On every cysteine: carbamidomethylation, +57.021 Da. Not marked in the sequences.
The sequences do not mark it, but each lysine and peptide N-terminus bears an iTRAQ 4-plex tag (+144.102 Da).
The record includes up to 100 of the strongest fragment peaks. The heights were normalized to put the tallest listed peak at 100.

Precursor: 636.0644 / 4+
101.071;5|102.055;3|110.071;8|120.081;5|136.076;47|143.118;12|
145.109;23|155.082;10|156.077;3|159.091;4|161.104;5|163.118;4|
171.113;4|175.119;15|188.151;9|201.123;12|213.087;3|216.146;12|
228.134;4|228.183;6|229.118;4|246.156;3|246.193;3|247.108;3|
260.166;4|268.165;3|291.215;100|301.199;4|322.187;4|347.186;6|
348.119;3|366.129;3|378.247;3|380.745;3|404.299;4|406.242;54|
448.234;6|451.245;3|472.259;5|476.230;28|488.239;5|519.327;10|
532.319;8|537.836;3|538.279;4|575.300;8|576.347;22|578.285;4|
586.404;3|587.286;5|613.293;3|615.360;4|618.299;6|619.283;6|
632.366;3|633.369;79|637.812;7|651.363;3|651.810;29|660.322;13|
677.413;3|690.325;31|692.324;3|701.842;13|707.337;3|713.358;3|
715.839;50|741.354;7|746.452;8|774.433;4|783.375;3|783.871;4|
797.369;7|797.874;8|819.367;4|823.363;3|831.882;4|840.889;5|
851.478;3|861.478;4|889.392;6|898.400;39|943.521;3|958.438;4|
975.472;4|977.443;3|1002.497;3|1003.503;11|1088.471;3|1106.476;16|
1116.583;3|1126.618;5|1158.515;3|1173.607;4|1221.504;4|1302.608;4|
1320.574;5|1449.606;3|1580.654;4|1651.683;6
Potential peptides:
  AMEVDERPTEQYSDIGGLDK (0.99)
Formula: C102[13C]6H173N27[15N]2O39S
Monoisotopic mass: 2540.2308 Da
Precursor mass error: -0.9 ppm
Explained intensity: 71%
Protein match: 26S proteasome regulatory subunit 6A (Psmc3, O88685)
Protein's organism: Mus musculus
Neutral mass: 2540.228 Da
Interpreted peaks: 291.215 y1 | 406.242 y2 | 519.327 y3 | 260.166 y3(2+) | 576.347 y4 | 633.369 y5 | 746.452 y6 | 861.478 y7 | 216.146 b1 | 347.186 b2 | 476.230 b3 | 575.300 b4 | 690.325 b5 | 819.367 b6 | 975.472 b7 | 488.239 b7(2+) | 587.286 b9(2+) | 1302.608 b10 | 651.810 b10(2+) | 715.839 b11(2+) | 797.369 b12(2+) | 840.889 b13(2+) | 898.400 b14(2+) | 615.360 y5-18 | 958.438 b7-17 | 578.285 b9-18(2+) | 831.882 b13-18(2+) | 889.392 b14-18(2+) | 188.151 a1 | 448.234 a3 | 143.118 internal IG-28 | 171.113 internal IG | 201.123 internal EV-28 | 228.134 internal IGG | 229.118 internal EV | 348.119 internal YSD-18 | 366.129 internal YSD | 101.071 Q immonium | 102.055 E immonium | 136.076 Y immonium | 145.109 intact tag | 797.874 b12(2+)+i

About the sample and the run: The sample material stems from Mus musculus. Digested with trypsin. The mass spectrometer was Q Exactive.